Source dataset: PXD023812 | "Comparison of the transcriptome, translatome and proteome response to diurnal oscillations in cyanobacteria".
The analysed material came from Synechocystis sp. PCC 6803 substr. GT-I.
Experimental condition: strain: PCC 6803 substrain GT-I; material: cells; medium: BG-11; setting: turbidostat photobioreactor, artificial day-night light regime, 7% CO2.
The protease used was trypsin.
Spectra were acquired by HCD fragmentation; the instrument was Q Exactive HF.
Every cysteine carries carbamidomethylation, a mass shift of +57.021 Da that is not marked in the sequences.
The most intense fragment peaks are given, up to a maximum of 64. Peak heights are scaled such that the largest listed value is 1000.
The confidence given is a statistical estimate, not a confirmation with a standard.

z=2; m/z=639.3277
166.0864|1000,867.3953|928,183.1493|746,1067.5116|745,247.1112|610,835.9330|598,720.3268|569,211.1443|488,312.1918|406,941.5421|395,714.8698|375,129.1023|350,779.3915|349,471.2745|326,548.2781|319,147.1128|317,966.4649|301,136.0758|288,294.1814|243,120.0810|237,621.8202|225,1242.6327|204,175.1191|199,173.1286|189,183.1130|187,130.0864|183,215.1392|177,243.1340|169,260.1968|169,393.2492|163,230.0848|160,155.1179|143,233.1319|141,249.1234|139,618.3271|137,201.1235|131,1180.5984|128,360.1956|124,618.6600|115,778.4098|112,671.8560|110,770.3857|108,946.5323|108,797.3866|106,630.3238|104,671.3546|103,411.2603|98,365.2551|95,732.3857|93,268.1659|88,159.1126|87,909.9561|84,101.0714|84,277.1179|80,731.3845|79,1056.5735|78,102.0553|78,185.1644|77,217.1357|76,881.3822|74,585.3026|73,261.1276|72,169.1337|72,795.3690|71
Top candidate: PLTVFGDGSQTR - 99%
Monoisotopic mass: 1276.6412 Da; Matched intensity: 39%; Backbone bonds with an ion: 7 of 11; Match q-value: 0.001; Precursor neutral mass: 1276.641 Da; Residues the ladder does not order: G6-D7, G8-T11
Marked peaks: 101.07 Imm-Q, 120.08 Imm-F, 175.12 y1, 183.15 a2, 211.14 b2, 294.18 b3-H2O, 312.19 b3, 393.25 b4-H2O, 411.26 b4, 548.28 y5, 630.32 precursor-H2O++, 720.33 y7, 867.40 y8, 966.46 y9, 1067.51 y10, 1180.60 y11